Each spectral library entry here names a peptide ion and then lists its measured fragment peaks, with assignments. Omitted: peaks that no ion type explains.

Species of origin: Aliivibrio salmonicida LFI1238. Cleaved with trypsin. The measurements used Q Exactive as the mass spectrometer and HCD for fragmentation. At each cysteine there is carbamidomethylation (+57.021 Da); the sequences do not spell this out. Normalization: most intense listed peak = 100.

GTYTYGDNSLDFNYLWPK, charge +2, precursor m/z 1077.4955
159.077 7 b(2)
159.092 10 imm W
221.092 5 int. YG
226.155 17 y(2)-18
237.123 33 int. TY-28
244.166 100 y(2)
247.108 20 int. TY-18
262.119 5 int. FN
265.118 25 int. TY
278.113 5 int. NY
304.129 31 b(3)-18
322.140 10 b(3)
336.119 5 int. YGD
377.146 5 int. DFN
391.197 7 int. NYL
405.177 25 b(4)-18
413.217 6 y(3)-17
423.188 14 b(4)
425.182 6 int. FNY
430.245 45 y(3)
437.167 3 int. TYGD
450.162 3 int. YGDN
540.208 6 int. DFNY
543.329 8 y(4)
568.241 5 b(5)-18
706.392 7 y(5)
820.436 7 y(6)
967.507 9 y(7)
1082.533 12 y(8)
1195.614 7 y(9)
1282.650 7 y(10)
1396.693 5 y(11)
1397.694 6 y(11) isotope
1511.721 4 y(12)
1568.740 16 y(13)
1731.804 5 y(14)
ID confidence: 99%

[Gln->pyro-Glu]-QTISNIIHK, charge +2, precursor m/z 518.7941
74.061 4 imm T
84.045 4 a(1)
84.081 15 imm K-17
86.097 100 imm L/I
87.056 2 imm N
101.071 2 imm Q
110.072 15 imm H
129.102 23 y(1)-18
130.086 10 y(1)-17
147.113 16 y(1)
173.129 6 int. IS-28
183.113 2 int. IS-18
185.092 3 a(2)
187.144 3 int. TI-28
197.129 2 int. TI-18
201.123 7 int. IS
202.082 3 int. SN
213.087 2 b(2)
215.139 5 int. TI
251.150 5 int. IH
266.161 7 y(2)-18
284.172 11 y(2)
298.176 3 a(3)
308.160 6 b(3)-18
315.166 3 int. ISN
326.170 4 b(3)
356.211 5 y(6)(2+)
397.256 5 y(3)
412.753 2 y(7)(2+)
413.201 2 b(4)
509.236 2 b(5)-18
510.340 4 y(4)
624.382 3 y(5)
640.330 2 b(6)
694.390 2 y(6)-17
711.413 8 y(6)
ID confidence: 99%

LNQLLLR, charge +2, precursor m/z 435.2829
84.045 4 imm Q-17
86.097 100 imm L/I
87.056 3 imm N
101.071 10 imm Q
158.093 1 y(1)-17
175.119 17 y(1)
199.181 1 int. LL-28
200.139 4 a(2)
211.108 10 b(2)-17
227.176 1 int. LL
228.134 12 b(2)
243.109 4 int. NQ
271.177 2 y(2)-17
288.203 12 y(2)
339.166 4 b(3)-17
356.193 4 b(3)
401.287 17 y(3)
514.371 11 y(4)
625.400 2 y(5)-17
642.430 9 y(5)
739.447 1 y(6)-17
756.470 4 y(6)
ID confidence: 99%

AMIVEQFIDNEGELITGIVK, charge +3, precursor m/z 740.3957
175.090 55 a(2)
185.165 21 int. IV-28
187.071 14 int. EG
201.123 19 int. VE-28
203.085 100 b(2)
213.160 17 int. IV
229.118 26 int. VE
230.077 19 int. DN
233.165 21 int. FI-28
240.097 21 int. EQ-18
244.092 12 int. NE
246.181 43 y(2)
254.149 10 int. ITG-18
258.108 18 int. EQ
261.159 12 int. FI
272.161 27 int. ITG
300.155 22 int. GEL
316.169 68 b(3)
357.176 24 int. VEQ
359.119 11 int. DNE
371.228 12 int. TGIV
385.244 17 int. LITG
387.166 19 int. EQF-18
405.177 13 int. EQF
415.237 20 b(4)
416.286 40 y(4)
504.245 12 int. VEQF
517.334 91 y(5)
544.278 14 b(5)
630.418 81 y(6)
743.502 67 y(7)
819.406 20 b(7)
872.545 20 y(8)
929.566 70 y(9)
1058.610 10 y(10)
1172.654 12 y(11)
1270.654 10 y(12)-17
1287.677 22 y(12)
ID confidence: 99%